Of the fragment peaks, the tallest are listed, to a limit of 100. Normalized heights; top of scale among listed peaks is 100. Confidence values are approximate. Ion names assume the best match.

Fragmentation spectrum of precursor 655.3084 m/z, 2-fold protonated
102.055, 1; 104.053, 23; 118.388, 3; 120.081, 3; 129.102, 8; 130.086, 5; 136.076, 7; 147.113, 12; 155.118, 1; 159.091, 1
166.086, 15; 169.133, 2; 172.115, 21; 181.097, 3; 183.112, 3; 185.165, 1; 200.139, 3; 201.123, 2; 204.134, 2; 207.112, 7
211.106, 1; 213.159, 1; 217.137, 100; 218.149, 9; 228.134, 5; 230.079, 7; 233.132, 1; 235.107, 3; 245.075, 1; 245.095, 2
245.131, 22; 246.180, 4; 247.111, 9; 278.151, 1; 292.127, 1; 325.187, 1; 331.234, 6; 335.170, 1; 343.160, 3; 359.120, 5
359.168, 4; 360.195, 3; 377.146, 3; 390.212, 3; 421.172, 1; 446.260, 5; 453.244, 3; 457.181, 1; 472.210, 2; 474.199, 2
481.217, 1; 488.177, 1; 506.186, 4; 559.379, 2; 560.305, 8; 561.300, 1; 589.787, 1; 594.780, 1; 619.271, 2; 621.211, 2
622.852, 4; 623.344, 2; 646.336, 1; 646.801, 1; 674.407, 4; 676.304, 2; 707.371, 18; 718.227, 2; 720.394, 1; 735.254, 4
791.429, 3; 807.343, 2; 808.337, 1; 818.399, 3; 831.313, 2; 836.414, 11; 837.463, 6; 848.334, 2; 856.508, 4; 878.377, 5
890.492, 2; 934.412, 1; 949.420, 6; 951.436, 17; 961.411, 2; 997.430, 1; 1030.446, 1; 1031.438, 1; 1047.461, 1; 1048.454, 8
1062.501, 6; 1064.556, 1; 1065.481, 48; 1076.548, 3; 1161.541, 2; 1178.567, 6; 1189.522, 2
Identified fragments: [(147.11, "y(1) +K"), (218.15, "y(2) +A"), (331.23, "y(3) +I"), (446.26, "y(4) +D"), (560.31, "y(5) +N"), (707.37, "y(6) +F"), (836.41, "y(7) +E"), (951.44, "y(8) +D"), (1065.48, "y(9) +N"), (1178.57, "y(10) +L"), (589.79, "y(10)++"), (245.13, "b(2) +ML"), (474.20, "b(4) +ND"), (129.10, "y(1)-H2O"), (130.09, "y(1)-NH3"), (200.14, "y(2)-H2O"), (201.12, "y(2)-NH3"), (818.40, "y(7)-H2O"), (934.41, "y(8)-NH3"), (1048.45, "y(9)-NH3"), (1161.54, "y(10)-NH3"), (217.14, "a(2)"), (228.13, "internal-LN"), (245.08, "internal-DE"), (343.16, "internal-LND"), (359.12, "internal-NDE"), (377.15, "internal-FND"), (506.19, "internal-NDEF"), (102.06, "E immonium"), (104.05, "M immonium"), (120.08, "F immonium")]
Shortlist:
- MLNDEFNDIAK	near certain
Modifications: none; Protein's organism: Marchantia polymorpha; Observed mass: 1308.602 Da; Residues whose order the peaks leave open: none
Probably co-isolated: AYGEVAETVIMK/2 at m/z 655.84, with b(2) 235.11, y(2) 278.15, b(3) 292.13, b(4) 421.17, y(6) 720.39, y(7) 791.43

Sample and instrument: The sample was taken from Marchantia polymorpha. Enzymatic digestion was performed using trypsin. Acquisition details: instrument Q Exactive Plus, fragmentation HCD.